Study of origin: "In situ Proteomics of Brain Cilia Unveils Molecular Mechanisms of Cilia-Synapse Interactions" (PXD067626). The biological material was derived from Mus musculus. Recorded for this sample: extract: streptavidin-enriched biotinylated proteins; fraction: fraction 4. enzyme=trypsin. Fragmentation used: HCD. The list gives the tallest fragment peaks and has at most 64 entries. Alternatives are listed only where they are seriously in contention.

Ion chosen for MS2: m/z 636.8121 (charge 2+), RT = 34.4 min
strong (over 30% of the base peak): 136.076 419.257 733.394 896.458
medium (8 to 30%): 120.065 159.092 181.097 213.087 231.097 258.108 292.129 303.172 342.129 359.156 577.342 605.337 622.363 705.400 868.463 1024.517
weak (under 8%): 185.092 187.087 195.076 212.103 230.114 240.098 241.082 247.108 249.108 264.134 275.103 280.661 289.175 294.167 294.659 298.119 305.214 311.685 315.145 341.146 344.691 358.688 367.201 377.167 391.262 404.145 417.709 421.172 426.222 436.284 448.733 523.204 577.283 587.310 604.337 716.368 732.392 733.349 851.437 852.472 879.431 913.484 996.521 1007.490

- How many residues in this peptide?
  The peptide is 7 residues long.

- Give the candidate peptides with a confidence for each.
  (+304.21)-NWQYQET
Confidence: 0.99
Also possible: none

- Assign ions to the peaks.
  {"y1": 120.065, "y2": 249.108, "y3": 377.167, "b1": 419.257, "b2": 605.337, "b3": 733.394, "b4": 896.458, "b5": 1024.517, "y2-H2O": 231.097, "y3-H2O": 359.156, "y4-NH3": 523.204, "b3-NH3": 716.368, "b4-NH3": 879.431, "b5-NH3": 1007.490, "a1": 391.262, "a2": 577.342, "a3": 705.400, "a4": 868.463, "a5": 996.521, "internal-QE-CO": 230.114, "internal-QE-H2O": 240.098, "internal-QE": 258.108, "internal-QY-CO": 264.134, "internal-QY": 292.129, "internal-WQ": 315.145, "internal-YQE": 421.172, "imm. Y": 136.076, "imm. W": 159.092, "intact tag": 305.214}

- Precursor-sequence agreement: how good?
  We calculate m/z 636.8126, so the error is -0.8 ppm.

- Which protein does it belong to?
  26S proteasome non-ATPase regulatory subunit 6 (Psmd6, Q99JI4), residues 363 to 369.

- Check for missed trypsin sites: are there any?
  The peptide contains none.

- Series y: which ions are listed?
  y1, y2 and y3.